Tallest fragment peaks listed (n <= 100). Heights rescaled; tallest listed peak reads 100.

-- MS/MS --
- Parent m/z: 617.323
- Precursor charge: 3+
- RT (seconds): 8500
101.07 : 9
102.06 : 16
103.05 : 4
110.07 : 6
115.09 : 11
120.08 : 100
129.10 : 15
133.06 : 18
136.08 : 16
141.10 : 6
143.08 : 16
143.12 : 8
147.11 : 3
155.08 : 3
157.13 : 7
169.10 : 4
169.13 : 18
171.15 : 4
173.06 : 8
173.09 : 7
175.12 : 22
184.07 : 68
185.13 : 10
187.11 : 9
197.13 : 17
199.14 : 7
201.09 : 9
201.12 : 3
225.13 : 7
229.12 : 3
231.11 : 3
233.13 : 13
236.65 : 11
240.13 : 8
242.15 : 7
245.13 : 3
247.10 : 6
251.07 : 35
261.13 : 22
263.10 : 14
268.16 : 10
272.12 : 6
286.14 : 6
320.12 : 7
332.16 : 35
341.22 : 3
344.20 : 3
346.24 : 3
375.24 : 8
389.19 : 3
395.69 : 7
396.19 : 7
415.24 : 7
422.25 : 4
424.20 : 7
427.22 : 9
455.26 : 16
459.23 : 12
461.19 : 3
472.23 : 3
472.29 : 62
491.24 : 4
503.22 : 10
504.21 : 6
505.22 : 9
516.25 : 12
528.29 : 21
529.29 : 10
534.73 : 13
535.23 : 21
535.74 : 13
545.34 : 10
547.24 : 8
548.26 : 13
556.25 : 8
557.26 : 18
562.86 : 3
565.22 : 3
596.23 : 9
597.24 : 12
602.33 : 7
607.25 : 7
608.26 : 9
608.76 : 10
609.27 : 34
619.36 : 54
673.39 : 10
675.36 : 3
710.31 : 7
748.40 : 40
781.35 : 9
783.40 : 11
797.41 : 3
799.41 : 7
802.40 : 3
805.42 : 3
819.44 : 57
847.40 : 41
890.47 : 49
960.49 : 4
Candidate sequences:
1) M[Oxidation]IAPVFDGLAAEFPSIR (prob. 0.99)
Modifications: oxidation on M1
Molecular formula: C85H132N20O24S
Share of listed intensity explained: 55%
Bond coverage: 11 of 16
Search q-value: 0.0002
Labelled peaks:
| m/z | ion |
|---|---|
| 102.06 | imm(E) |
| 115.09 | internal AA-CO |
| 120.08 | imm(F) |
| 141.10 | internal AP-CO |
| 143.08 | internal AA |
| 157.13 | internal IA-CO |
| 169.10 | internal AP |
| 173.06 | internal DG |
| 173.09 | internal AE-CO |
| 175.12 | y_1 |
| 185.13 | internal IA |
| 197.13 | b_2-CH4SO |
| 201.09 | internal AE |
| 201.12 | internal SI |
| 233.13 | a_2 |
| 236.65 | y_4 2+ |
| 242.15 | internal GLA |
| 245.13 | internal FP |
| 261.13 | b_2 |
| 263.10 | internal FD |
| 268.16 | b_3-CH4SO |
| 272.12 | internal AAE |
| 286.14 | internal DGL |
| 320.12 | internal FDG |
| 332.16 | b_3 |
| 344.20 | internal PVF |
| 375.24 | y_3 |
| 455.26 | y_4-NH3 |
| 459.23 | internal PVFD |
| 472.29 | y_4 |
| 602.33 | y_5-NH3 |
| 619.36 | y_5 |
| 675.36 | b_6 |
| 748.40 | y_6 |
| 783.40 | b_8-CH4SO |
| 802.40 | y_7-NH3 |
| 819.44 | y_7 |
| 847.40 | b_8 |
| 890.47 | y_8 |
| 960.49 | b_9 |

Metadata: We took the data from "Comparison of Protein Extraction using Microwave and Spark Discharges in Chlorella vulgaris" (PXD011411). The origin of the sample is Chlorella vulgaris. Sample details: material: whole cells; treatment: spark discharge; extract: pellet; time: directly processed. The proteins had been digested by trypsin. The peptide ions were fragmented by HCD; the mass spectrometer was Q Exactive.